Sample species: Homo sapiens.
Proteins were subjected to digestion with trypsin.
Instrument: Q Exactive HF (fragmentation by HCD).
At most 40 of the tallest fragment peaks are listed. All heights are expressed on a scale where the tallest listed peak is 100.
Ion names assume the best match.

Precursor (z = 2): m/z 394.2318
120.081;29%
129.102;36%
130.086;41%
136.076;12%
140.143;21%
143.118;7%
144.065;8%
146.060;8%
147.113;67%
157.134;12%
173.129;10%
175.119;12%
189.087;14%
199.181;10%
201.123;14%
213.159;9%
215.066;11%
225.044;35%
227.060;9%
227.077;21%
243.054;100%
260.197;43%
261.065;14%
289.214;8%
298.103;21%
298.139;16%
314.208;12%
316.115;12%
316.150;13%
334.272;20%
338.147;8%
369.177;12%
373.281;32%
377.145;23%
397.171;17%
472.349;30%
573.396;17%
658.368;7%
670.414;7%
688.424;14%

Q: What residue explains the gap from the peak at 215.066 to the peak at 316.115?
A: The observed gap, 101.049, agrees with the residue mass of threonine (T), 101.048.

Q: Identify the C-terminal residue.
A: K, that is, lysine.

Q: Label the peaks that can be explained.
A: 147.11 y_1 +K, 260.20 y_2 +L, 373.28 y_3 +L, 472.35 y_4 +V, 573.40 y_5 +T, 688.42 y_6 +D, 215.07 b_2 +[Acetyl]-GD, 316.12 b_3 +T, 129.10 y_1-H2O, 130.09 y_1-NH3, 670.41 y_6-H2O, 298.10 b_3-H2O, 397.17 b_4-H2O, 298.14 internal-DTV-H2O, 314.21 internal-TVL, 316.15 internal-DTV

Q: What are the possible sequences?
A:
#1 [Acetyl]-GDTVLLK (prob. 0.85)

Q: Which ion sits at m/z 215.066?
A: For m/z 215.066, the assignment is b_2: the first 2 residues (GD), charge 1+.

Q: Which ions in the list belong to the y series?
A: y1, y2, y3, y4, y5 and y6.

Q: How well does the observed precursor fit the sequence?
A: Computed m/z 394.2316, giving +0.4 ppm error.

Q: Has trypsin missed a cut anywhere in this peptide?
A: Zero.